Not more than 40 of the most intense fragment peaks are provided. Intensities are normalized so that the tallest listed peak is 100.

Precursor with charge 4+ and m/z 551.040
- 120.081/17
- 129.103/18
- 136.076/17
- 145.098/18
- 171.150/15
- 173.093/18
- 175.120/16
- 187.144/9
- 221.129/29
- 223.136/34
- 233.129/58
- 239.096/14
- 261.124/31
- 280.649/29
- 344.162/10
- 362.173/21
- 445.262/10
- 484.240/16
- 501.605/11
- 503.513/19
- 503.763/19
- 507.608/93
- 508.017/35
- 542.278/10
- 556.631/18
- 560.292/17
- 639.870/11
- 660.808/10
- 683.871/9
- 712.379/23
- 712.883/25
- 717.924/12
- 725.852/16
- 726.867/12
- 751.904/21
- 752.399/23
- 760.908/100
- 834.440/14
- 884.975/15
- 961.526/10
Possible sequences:
- ATPYTFPGGTGHVINKN[+0.9840]NRR (prob. 0.85)
Species: Homo sapiens | Order not shown by the fragments: A1-T2, P3-Y4, G9-K16, N18-R19
Interpreted peaks:
- 120.081/17 Imm-F
- 129.103/18 ?
- 136.076/17 Imm-Y
- 145.098/18 a2+
- 171.150/15 ?
- 173.093/18 b2+
- 175.120/16 y1+
- 187.144/9 ?
- 221.129/29 ?
- 223.136/34 y3++
- 233.129/58 int(PY-CO)
- 239.096/14 ?
- 261.124/31 int(PY)
- 280.649/29 y4++
- 344.162/10 int(TPY-H2O)
- 362.173/21 int(TPY)
- 445.262/10 y3+
- 484.240/16 ?
- 501.605/11 ?
- 503.513/19 ?
- 503.763/19 ?
- 507.608/93 y14+++
- 508.017/35 y18++++
- 542.278/10 y4-H2O+
- 556.631/18 y15+++
- 560.292/17 y4+
- 639.870/11 ?
- 660.808/10 ?
- 683.871/9 y12++
- 712.379/23 y13++
- 712.883/25 y13++ 13C
- 717.924/12 ?
- 725.852/16 ?
- 726.867/12 ?
- 751.904/21 y14-H2O++
- 752.399/23 y14-NH3++
- 760.908/100 y14++
- 834.440/14 y15++
- 884.975/15 y16++
- 961.526/10 ?

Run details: Sample species: Homo sapiens. The digesting enzyme was trypsin. Peptides were fragmented with HCD.